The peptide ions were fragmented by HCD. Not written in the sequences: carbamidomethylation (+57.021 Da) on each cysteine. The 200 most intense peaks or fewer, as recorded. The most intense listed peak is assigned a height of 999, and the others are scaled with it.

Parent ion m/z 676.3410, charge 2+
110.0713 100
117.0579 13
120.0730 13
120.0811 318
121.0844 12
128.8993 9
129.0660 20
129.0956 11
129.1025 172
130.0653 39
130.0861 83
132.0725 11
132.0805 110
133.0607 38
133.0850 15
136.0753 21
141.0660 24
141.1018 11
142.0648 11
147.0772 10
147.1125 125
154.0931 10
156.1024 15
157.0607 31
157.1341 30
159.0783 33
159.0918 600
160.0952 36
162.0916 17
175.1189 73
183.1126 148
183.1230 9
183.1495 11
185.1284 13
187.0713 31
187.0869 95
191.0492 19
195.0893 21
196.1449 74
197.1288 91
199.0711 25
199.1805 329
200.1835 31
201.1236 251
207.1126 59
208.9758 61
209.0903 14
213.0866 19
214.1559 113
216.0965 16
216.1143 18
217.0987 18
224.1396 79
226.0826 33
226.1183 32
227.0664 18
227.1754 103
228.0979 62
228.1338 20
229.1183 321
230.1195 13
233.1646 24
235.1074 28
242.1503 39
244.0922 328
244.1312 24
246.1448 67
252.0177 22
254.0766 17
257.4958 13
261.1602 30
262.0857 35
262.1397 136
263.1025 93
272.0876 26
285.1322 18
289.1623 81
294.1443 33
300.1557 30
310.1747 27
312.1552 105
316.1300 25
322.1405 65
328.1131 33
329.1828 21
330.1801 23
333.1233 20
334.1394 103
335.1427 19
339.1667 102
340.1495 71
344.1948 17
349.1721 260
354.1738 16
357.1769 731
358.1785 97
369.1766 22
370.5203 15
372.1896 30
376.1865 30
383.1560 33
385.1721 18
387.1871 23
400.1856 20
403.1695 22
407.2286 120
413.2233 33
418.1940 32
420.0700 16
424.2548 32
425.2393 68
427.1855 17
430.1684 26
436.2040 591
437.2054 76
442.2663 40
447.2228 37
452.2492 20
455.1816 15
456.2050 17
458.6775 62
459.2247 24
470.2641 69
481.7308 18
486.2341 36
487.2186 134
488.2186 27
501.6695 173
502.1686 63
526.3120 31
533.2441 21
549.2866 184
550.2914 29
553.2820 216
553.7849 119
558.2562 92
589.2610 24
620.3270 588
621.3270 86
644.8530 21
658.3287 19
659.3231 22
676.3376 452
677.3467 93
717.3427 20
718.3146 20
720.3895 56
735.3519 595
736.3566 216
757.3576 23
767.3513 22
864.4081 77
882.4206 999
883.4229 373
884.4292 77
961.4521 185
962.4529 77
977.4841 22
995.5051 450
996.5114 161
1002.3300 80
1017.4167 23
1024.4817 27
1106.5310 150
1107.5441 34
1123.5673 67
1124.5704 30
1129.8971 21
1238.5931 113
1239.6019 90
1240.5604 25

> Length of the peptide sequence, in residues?
Its length is 12 residues.

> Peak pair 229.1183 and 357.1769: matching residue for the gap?
Gap: 128.0586 | Match: glutamine (Q) | Residue mass: 128.0586

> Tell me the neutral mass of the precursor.
The value is 1350.667 Da, the product of (m/z − 1.00728) and 2.

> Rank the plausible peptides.
- IDQLFDALSSDK (prob. 99%)

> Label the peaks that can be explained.
120.0811,imm. F
121.0844,imm. F+i
129.1025,y1-H2O
130.0861,y1-NH3
147.1125,y1
157.1341,internal AL-CO
159.0783,internal DA-CO
185.1284,internal AL
187.0713,internal DA
201.1236,a2
214.1559,internal QL-CO
216.0965,internal DQ-CO
229.1183,b2
230.1195,b2+i
233.1646,internal LF-CO
235.1074,internal FD-CO
242.1503,internal QL
244.0922,internal DQ
244.1312,y2-H2O
261.1602,internal LF
262.1397,y2
263.1025,internal FD
300.1557,internal DAL
329.1828,a3
334.1394,internal FDA
335.1427,internal FDA+i
339.1667,b3-H2O
340.1495,b3-NH3
349.1721,y3
357.1769,b3
358.1785,b3+i
376.1865,internal LFD
387.1871,internal DALS
418.1940,y4-H2O
436.2040,y4
437.2054,y4+i
442.2663,a4
447.2228,internal LFDA
452.2492,b4-H2O
470.2641,b4
549.2866,y5
550.2914,y5+i
553.2820,y10-H2O²⁺
553.7849,y10-H2O²⁺+i
620.3270,y6
621.3270,y6+i
676.3376,prec²⁺
717.3427,y7-H2O
735.3519,y7
736.3566,y7+i
864.4081,y8-H2O
882.4206,y8
883.4229,y8+i
884.4292,y8+2i
995.5051,y9
996.5114,y9+i
1106.5310,y10-NH3
1107.5441,y10-NH3+i
1123.5673,y10
1124.5704,y10+i
1238.5931,y11
1239.6019,y11+i

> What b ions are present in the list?
b2, b3 and b4.

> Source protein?
MTOR-associated protein MEAK7 (MEAK7, Q6P9B6), residues 24 to 35.